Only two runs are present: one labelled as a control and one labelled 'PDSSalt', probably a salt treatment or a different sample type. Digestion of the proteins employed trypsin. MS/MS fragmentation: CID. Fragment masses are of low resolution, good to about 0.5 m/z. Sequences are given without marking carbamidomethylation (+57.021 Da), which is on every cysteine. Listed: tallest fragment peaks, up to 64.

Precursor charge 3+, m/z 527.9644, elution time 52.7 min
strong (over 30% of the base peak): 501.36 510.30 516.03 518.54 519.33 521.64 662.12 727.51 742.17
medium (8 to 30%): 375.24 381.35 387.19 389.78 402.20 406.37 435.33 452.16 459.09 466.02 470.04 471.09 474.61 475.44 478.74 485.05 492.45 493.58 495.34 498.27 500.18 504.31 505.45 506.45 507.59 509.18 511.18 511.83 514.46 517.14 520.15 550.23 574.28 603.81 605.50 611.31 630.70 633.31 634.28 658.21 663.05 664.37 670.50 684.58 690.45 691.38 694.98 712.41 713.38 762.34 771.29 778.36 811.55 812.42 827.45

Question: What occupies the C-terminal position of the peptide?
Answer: That is lysine (K).

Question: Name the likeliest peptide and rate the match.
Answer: VCLNNGLVTITHLK (near certain, 99%)

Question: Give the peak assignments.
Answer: {"y_7++": 406.37, "y_4": 498.27, "y_11++": 605.50, "y_5": 611.31, "b_6": 658.21, "y_12++ or b_12++": 662.12, "y_6": 712.41, "y_6 13C": 713.38, "y_13++": 742.17, "b_7": 771.29, "y_7": 811.55, "y_7 13C": 812.42}